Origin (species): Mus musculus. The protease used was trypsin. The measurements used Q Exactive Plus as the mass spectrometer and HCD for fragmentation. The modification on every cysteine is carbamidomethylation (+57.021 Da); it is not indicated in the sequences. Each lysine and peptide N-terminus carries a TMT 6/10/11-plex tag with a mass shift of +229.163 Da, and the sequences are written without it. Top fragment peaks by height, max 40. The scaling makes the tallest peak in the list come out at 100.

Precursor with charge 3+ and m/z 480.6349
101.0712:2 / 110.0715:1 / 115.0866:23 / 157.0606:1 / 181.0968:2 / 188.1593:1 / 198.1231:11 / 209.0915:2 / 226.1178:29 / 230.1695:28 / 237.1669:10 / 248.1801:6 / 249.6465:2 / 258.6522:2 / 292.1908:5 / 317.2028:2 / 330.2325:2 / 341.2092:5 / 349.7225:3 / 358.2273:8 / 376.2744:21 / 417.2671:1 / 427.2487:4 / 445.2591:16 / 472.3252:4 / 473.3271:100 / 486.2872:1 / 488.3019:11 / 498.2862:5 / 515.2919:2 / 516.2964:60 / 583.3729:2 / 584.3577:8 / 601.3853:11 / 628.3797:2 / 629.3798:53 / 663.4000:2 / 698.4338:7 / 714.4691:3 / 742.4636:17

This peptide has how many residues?
It has 9 residues.

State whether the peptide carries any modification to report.
No.

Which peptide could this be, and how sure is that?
{"QSAILPQPK": "99%"}

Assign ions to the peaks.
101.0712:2 imm(Q) / 110.0715:1 ? / 115.0866:23 ? / 157.0606:1 ? / 181.0968:2 ? / 188.1593:1 ? / 198.1231:11 internal-PQ-CO / 209.0915:2 ? / 226.1178:29 internal-PQ / 230.1695:28 whole tag / 237.1669:10 y2^2+ / 248.1801:6 ? / 249.6465:2 ? / 258.6522:2 ? / 292.1908:5 ? / 317.2028:2 ? / 330.2325:2 a1 / 341.2092:5 y4-NH3^2+ / 349.7225:3 y4^2+ / 358.2273:8 b1 / 376.2744:21 y1 / 417.2671:1 a2 / 427.2487:4 b2-H2O / 445.2591:16 b2 / 472.3252:4 ? / 473.3271:100 y2 / 486.2872:1 ? / 488.3019:11 a3 / 498.2862:5 b3-H2O / 515.2919:2 ? / 516.2964:60 b3 / 583.3729:2 y3-H2O / 584.3577:8 y3-NH3 / 601.3853:11 y3 / 628.3797:2 ? / 629.3798:53 b4 / 663.4000:2 ? / 698.4338:7 y4 / 714.4691:3 a5 / 742.4636:17 b5